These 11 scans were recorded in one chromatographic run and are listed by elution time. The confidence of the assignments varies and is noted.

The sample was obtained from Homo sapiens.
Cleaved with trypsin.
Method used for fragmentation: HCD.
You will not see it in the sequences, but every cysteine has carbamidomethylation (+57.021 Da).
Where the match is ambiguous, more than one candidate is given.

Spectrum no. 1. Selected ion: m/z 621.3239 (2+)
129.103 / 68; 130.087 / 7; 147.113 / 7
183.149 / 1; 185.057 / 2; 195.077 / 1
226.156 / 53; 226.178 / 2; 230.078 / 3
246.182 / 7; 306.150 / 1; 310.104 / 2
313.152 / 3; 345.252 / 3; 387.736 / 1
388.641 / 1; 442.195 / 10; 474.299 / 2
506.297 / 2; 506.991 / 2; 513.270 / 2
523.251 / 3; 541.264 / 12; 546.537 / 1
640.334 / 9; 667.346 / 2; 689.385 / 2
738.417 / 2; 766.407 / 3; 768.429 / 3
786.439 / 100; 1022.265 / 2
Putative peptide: DN[Deamidated]PKPSQEVVK - 98%
Modified residues: deamidation on N2; Theoretical neutral mass: 1240.6299 Da; Backbone bonds with an ion: 7 of 10
Interpreted peaks:
- y1, 147.11
- y2, 246.18
- y3, 345.25
- y4, 474.30
- y6, 689.39
- y7, 786.44
- y9²⁺, 506.30
- y1-H2O, 129.10
- y1-NH3, 130.09
- y7-H2O, 768.43
- b3-H2O, 310.10
- internal PK, 226.16
- internal PSQ, 313.15
- internal PSQE, 442.20
- internal PSQEV, 541.26
- internal PSQEVV, 640.33
- internal PKPSQE, 667.35

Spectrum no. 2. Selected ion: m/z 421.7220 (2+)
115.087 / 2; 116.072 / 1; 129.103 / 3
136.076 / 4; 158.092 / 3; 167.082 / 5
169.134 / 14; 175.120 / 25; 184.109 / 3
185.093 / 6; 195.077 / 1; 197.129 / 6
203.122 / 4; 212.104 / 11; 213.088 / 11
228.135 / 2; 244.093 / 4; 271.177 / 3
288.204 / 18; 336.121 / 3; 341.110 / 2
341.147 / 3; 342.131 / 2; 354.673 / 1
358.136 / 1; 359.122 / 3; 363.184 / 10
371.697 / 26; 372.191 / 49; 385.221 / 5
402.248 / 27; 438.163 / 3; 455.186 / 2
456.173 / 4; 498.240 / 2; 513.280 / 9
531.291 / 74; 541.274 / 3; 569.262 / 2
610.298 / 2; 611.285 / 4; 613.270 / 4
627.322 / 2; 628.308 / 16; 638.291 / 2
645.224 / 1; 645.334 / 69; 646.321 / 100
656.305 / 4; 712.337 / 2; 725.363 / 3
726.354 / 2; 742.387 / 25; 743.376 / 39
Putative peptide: VPN[Deamidated]ENIR - 99%
Modified residues: deamidation on N3; Theoretical neutral mass: 841.4294 Da; Backbone bonds with an ion: 6 of 6
Interpreted peaks:
- y1, 175.12
- y2, 288.20
- y3, 402.25
- y4, 531.29
- y5, 646.32
- y6, 743.38
- y6²⁺, 372.19
- b2, 197.13
- y1-NH3, 158.09
- y2-NH3, 271.18
- y3-NH3, 385.22
- y4-H2O, 513.28
- y5-H2O, 628.31
- y6-H2O, 725.36
- y6-H2O²⁺, 363.18
- a2, 169.13
- internal PN[Deamidated]-CO, 185.09
- internal PN[Deamidated], 213.09
- internal NI, 228.14
- internal EN, 244.09
- internal N[Deamidated]EN-H2O, 341.11
- internal PN[Deamidated]E, 342.13
- internal N[Deamidated]EN, 359.12
- internal PN[Deamidated]EN, 456.17
- internal PN[Deamidated]ENI, 569.26

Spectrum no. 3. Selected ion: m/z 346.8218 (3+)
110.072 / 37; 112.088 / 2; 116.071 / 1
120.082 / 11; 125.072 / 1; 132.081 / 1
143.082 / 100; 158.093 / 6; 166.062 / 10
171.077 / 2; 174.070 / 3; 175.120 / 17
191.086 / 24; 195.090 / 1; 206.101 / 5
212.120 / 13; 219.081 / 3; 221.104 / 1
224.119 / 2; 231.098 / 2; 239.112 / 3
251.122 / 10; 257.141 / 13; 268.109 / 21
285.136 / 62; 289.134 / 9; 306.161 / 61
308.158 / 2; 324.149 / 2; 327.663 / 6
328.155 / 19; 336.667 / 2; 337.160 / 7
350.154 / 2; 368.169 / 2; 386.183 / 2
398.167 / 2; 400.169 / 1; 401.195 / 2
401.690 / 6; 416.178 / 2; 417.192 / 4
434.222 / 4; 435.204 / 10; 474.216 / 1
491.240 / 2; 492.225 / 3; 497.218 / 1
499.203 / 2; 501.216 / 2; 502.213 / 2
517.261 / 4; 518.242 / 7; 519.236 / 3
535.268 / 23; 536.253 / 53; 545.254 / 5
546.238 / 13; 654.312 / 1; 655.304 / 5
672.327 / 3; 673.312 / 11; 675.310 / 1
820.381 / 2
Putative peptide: SMFHTQ[Deamidated]MR - 99%
Modified residues: deamidation on Q6; Theoretical neutral mass: 1037.4423 Da; Backbone bonds with an ion: 6 of 7
Interpreted peaks:
- y1, 175.12
- y2, 306.16
- y3, 435.20
- y4, 536.25
- y5, 673.31
- y5²⁺, 337.16
- y6, 820.38
- b2, 219.08
- y1-NH3, 158.09
- y2-NH3, 289.13
- y3-H2O, 417.19
- y4-H2O, 518.24
- y5-H2O, 655.30
- y5-H2O²⁺, 328.16
- y6-H2O²⁺, 401.69
- a2, 191.09
- internal TQ[Deamidated], 231.10
- internal FH-CO, 257.14
- internal FH, 285.14
- internal FHT, 386.18
- internal MFH, 416.18
- internal HTQ[Deamidated]M, 499.20
- immonium H, 110.07
- immonium R-NH3, 112.09
- immonium F, 120.08

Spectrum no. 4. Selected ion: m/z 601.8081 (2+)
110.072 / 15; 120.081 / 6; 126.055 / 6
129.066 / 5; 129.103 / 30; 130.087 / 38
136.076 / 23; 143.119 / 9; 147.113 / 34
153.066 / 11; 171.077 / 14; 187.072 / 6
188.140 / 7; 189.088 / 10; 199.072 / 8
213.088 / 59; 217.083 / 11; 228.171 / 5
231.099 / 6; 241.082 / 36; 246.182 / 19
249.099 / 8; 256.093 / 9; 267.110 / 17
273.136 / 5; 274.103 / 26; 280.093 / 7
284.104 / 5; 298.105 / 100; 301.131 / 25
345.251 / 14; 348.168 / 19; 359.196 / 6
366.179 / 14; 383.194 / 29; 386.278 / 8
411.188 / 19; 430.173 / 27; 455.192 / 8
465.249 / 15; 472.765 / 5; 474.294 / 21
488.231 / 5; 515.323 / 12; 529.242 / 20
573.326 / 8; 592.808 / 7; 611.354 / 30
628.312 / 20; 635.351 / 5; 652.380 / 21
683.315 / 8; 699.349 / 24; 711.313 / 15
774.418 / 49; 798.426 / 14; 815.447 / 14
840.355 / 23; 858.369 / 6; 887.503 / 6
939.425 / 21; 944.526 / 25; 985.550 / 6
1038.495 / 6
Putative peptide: [Acetyl]-SEGLYHEVVK - 99%
Modified residues: acetylation on the N-terminus; Theoretical neutral mass: 1201.5979 Da; Backbone bonds with an ion: 8 of 9
Interpreted peaks:
- y1, 147.11
- y2, 246.18
- y3, 345.25
- y4, 474.29
- y5, 611.35
- y6, 774.42
- y7, 887.50
- y8, 944.53
- y8²⁺, 472.77
- b7, 858.37
- y1-H2O, 129.10
- y1-NH3, 130.09
- y2-H2O, 228.17
- b2-H2O, 241.08
- b3-H2O, 298.11
- b4-H2O, 411.19
- b6-H2O, 711.31
- b7-H2O, 840.36
- b8-H2O, 939.43
- b9-H2O, 1038.50
- a2, 231.10
- precursor-H2O²⁺, 592.81
- internal EG, 187.07
- internal HE-H2O, 249.10
- internal HE, 267.11
- internal YH-CO, 273.14
- internal YH, 301.13
- internal HEV-H2O, 348.17
- internal HEV, 366.18
- internal YHE, 430.17
- internal HEVV, 465.25
- internal YHEV, 529.24
- immonium H, 110.07
- immonium Y, 136.08

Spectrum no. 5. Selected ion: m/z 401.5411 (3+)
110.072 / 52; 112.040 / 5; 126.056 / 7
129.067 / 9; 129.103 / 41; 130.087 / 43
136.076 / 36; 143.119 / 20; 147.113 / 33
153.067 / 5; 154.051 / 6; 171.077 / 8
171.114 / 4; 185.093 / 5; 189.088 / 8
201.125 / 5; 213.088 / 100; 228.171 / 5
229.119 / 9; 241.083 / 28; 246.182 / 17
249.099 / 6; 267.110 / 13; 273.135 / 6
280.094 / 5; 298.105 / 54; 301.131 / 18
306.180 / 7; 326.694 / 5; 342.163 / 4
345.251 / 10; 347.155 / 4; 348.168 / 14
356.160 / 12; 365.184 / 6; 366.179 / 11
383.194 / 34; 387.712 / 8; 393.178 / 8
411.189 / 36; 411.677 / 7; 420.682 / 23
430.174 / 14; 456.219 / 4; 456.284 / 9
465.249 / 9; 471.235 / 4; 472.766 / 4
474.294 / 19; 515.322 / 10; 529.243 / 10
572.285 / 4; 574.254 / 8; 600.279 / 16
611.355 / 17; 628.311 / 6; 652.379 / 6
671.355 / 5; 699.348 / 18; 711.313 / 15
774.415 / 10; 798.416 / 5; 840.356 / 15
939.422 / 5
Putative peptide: [Acetyl]-SEGLYHEVVK - 99%
Modified residues: acetylation on the N-terminus; Theoretical neutral mass: 1201.5979 Da; Backbone bonds with an ion: 7 of 9
Interpreted peaks:
- y1, 147.11
- y2, 246.18
- y3, 345.25
- y4, 474.29
- y5, 611.36
- y5²⁺, 306.18
- y6, 774.42
- y6²⁺, 387.71
- y8²⁺, 472.77
- y1-H2O, 129.10
- y1-NH3, 130.09
- y2-H2O, 228.17
- y4-H2O, 456.28
- b2-H2O, 241.08
- b3-H2O, 298.11
- b4-H2O, 411.19
- b5-H2O, 574.25
- b6-H2O, 711.31
- b6-H2O²⁺, 356.16
- b7-H2O, 840.36
- b7-H2O²⁺, 420.68
- b8-H2O, 939.42
- internal GL-CO, 143.12
- internal GL, 171.11
- internal EV-CO, 201.13
- internal EV, 229.12
- internal HE-H2O, 249.10
- internal HE, 267.11
- internal YH-CO, 273.14
- internal YH, 301.13
- internal HEV-H2O, 348.17
- internal HEV, 366.18
- internal YHE, 430.17
- internal HEVV, 465.25
- internal GLYH, 471.24
- internal YHEV, 529.24
- immonium H, 110.07
- immonium Y, 136.08

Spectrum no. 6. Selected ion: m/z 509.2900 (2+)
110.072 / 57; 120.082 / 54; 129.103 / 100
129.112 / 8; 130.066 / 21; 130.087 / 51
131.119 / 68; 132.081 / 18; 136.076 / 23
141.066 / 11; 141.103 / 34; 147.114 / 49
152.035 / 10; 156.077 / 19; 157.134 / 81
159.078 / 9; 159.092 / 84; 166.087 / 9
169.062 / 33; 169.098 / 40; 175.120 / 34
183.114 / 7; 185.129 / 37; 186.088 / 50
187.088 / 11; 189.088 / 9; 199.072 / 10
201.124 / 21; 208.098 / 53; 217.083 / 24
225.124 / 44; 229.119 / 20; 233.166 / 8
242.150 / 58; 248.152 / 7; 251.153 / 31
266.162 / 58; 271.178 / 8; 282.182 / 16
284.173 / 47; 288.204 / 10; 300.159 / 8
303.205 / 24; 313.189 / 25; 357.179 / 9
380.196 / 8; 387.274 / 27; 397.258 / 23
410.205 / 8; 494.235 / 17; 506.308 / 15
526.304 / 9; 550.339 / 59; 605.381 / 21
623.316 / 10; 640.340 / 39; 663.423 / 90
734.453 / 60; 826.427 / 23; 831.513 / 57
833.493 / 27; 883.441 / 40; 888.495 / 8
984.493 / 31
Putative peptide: AN[Deamidated]PALYVLR - 80% or ANPALYVLR with an M+1 precursor - 20%
Interpreted peaks, assuming the first:
- y1, 175.12
- y2, 288.20
- y3, 387.27
- y4, 550.34
- y5, 663.42
- y6, 734.45
- y7, 831.51
- y2-NH3, 271.18
- b2-H2O, 169.06
- a2, 159.08
- internal PAL, 282.18
- immonium Y, 136.08

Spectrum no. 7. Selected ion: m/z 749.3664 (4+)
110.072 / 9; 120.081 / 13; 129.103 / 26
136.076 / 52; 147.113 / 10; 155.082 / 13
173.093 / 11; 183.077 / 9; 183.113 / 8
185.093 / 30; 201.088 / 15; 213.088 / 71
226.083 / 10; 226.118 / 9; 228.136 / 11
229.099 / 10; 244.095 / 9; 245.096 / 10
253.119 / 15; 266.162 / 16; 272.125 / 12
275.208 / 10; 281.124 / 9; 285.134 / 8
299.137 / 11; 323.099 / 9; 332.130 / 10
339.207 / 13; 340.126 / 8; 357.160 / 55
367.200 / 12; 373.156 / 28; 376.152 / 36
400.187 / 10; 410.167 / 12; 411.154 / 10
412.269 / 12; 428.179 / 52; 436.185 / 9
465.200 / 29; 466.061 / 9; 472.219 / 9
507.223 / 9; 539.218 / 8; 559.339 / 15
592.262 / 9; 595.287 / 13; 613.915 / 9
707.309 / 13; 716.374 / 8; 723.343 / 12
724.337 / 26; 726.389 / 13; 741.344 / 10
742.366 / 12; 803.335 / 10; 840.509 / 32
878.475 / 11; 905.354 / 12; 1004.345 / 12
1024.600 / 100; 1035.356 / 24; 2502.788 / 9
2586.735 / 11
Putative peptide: EAALNNQPMQVM[Oxidation]AEPSNEPSPALFHKK - 50% or EAALNNQPM[Oxidation]QVMAEPSNEPSPALFHKK - 40%
Interpreted peaks, assuming the first:
- y1, 147.11
- y2, 275.21
- y3, 412.27
- y4, 559.34
- y7, 840.51
- y9, 1024.60
- y13²⁺, 726.39
- b2, 201.09
- b3, 272.13
- y1-H2O, 129.10
- b2-H2O, 183.08
- b4-H2O, 367.20
- b6-H2O, 595.29
- b7-H2O, 723.34
- b7-NH3, 724.34
- a2, 173.09
- internal PSN-H2O, 281.12
- internal PSN, 299.14
- internal QPM, 357.16
- internal EPSN, 428.18
- immonium H, 110.07
- immonium F, 120.08

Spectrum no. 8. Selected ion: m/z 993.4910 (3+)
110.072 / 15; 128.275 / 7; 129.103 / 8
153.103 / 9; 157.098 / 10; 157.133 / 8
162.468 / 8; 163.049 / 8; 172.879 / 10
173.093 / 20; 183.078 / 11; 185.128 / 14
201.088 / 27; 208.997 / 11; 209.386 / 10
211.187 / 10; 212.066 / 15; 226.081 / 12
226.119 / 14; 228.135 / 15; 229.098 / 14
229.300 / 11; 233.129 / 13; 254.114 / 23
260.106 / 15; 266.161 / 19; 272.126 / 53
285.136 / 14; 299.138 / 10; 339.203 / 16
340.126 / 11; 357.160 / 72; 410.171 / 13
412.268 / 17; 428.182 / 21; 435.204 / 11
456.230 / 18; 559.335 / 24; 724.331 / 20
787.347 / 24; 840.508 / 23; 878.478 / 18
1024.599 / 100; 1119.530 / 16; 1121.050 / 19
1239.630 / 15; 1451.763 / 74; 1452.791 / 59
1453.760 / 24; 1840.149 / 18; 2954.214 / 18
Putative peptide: EAALNNQPMQVMAEPSNEPSPALFHKK - 90%
Modified residues: none; Theoretical neutral mass: 2977.4426 Da; Backbone bonds with an ion: 7 of 26
Interpreted peaks:
- y3, 412.27
- y4, 559.34
- y7, 840.51
- y9, 1024.60
- y13, 1451.76
- b2, 201.09
- b3, 272.13
- y1-H2O, 129.10
- b2-H2O, 183.08
- b3-H2O, 254.11
- b7-NH3, 724.33
- a2, 173.09
- internal PSN, 299.14
- internal QPM, 357.16
- internal PMQV, 456.23
- immonium H, 110.07

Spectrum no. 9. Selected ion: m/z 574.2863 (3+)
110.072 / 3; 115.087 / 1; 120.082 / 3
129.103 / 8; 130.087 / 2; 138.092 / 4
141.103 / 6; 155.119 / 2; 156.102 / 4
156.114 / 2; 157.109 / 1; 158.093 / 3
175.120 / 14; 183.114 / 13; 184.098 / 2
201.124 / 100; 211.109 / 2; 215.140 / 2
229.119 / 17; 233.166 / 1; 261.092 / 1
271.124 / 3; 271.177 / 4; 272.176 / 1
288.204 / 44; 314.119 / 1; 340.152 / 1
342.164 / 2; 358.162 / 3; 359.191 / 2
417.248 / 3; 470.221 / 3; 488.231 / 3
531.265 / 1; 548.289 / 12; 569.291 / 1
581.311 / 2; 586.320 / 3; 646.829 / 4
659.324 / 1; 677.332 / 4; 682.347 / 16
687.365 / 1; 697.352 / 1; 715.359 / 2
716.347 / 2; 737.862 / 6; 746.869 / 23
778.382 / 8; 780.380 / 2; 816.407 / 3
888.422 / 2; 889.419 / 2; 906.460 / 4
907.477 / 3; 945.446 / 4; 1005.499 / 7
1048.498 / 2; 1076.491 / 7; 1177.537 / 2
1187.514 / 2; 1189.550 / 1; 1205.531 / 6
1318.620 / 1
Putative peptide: DLEAMRVQTEMELR - 99%
Modified residues: none; Theoretical neutral mass: 1719.8284 Da; Backbone bonds with an ion: 11 of 13
Interpreted peaks:
- y1, 175.12
- y2, 288.20
- y3, 417.25
- y4, 548.29
- y5, 677.33
- y6, 778.38
- y8, 1005.50
- y9²⁺, 581.31
- y10²⁺, 646.83
- y11²⁺, 682.35
- y12²⁺, 746.87
- b2, 229.12
- b3, 358.16
- b6, 716.35
- y1-H2O, 157.11
- y1-NH3, 158.09
- y2-NH3, 271.18
- y4-NH3, 531.27
- y5-H2O, 659.32
- y7-H2O, 888.42
- y7-NH3, 889.42
- y12-H2O²⁺, 737.86
- b2-H2O, 211.11
- b3-H2O, 340.15
- a2, 201.12
- internal EM, 261.09
- internal EAMR, 488.23

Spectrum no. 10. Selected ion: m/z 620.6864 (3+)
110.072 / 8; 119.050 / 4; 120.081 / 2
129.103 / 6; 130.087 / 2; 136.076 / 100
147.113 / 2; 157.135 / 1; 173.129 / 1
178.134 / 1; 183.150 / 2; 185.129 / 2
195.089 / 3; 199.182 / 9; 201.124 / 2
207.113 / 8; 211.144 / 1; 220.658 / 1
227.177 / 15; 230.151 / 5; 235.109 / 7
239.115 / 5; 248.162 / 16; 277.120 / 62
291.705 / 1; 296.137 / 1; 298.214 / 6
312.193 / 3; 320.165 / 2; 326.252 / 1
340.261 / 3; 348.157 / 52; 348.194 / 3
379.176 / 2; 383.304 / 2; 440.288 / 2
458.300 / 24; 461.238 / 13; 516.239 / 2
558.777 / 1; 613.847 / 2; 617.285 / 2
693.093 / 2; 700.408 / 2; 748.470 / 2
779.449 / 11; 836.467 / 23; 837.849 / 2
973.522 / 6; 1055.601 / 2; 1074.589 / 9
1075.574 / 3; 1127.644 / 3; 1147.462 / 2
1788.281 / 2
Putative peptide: [Acetyl]-AYAILLVTHGPSHPITK - 99%
Modified residues: acetylation on the N-terminus; Theoretical neutral mass: 1859.0305 Da; Backbone bonds with an ion: 10 of 16
Interpreted peaks:
- y1, 147.11
- y2, 248.16
- y4, 458.30
- y7, 779.45
- y8, 836.47
- y9, 973.52
- y10, 1074.59
- y13²⁺, 700.41
- b2, 277.12
- b3, 348.16
- b4, 461.24
- y1-H2O, 129.10
- y1-NH3, 130.09
- y2-H2O, 230.15
- y4-H2O, 440.29
- a3, 320.17
- internal AI-CO, 157.14
- internal VT-CO, 173.13
- internal PI-CO, 183.15
- internal AI, 185.13
- internal HG, 195.09
- internal IL-CO, 199.18
- internal VT, 201.12
- internal YA-CO, 207.11
- internal PI, 211.14
- internal IL, 227.18
- internal YA, 235.11
- internal TH, 239.12
- internal THG, 296.14
- internal AIL, 298.21
- internal PIT, 312.19
- internal ILL, 340.26
- internal YAI, 348.19
- internal HGPS, 379.18
- immonium H, 110.07
- immonium Y, 136.08

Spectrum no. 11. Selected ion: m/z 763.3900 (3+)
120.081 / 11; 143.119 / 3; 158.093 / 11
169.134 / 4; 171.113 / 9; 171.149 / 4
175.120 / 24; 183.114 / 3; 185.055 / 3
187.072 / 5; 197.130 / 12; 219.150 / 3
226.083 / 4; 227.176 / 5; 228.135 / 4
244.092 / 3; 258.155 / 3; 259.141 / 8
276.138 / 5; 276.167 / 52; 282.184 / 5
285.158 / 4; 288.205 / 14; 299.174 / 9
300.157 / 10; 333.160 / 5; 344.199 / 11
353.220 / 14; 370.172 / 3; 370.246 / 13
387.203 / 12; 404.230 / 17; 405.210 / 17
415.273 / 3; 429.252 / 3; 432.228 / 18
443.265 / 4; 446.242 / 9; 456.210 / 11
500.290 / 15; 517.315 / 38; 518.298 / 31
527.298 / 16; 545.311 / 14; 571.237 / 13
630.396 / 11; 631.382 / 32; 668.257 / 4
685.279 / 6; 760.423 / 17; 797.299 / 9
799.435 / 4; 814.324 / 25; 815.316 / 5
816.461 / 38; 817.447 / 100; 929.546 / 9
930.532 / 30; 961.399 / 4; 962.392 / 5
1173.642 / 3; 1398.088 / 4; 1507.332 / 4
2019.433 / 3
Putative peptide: VGIGAFPTEQDNEIGELLQ[Deamidated]TR - 90%
Modified residues: deamidation on Q19; Theoretical neutral mass: 2287.1332 Da; Backbone bonds with an ion: 9 of 20
Interpreted peaks:
- y1, 175.12
- y2, 276.17
- y3, 405.21
- y4, 518.30
- y5, 631.38
- y6, 760.42
- y7, 817.45
- y8, 930.53
- b6, 545.31
- y1-NH3, 158.09
- y2-H2O, 258.16
- y2-NH3, 259.14
- y3-H2O, 387.20
- y4-H2O, 500.29
- y7-H2O, 799.44
- b6-H2O, 527.30
- a6, 517.32
- internal GI-CO, 143.12
- internal GI, 171.11
- internal GE, 187.07
- internal LL, 227.18
- internal GIG, 228.14
- internal QD, 244.09
- internal GAF, 276.14
- internal GIGA, 299.17
- internal EIG, 300.16
- internal PTEQ, 456.21
- internal PTEQD, 571.24
- internal PTEQDN, 685.28
- immonium F, 120.08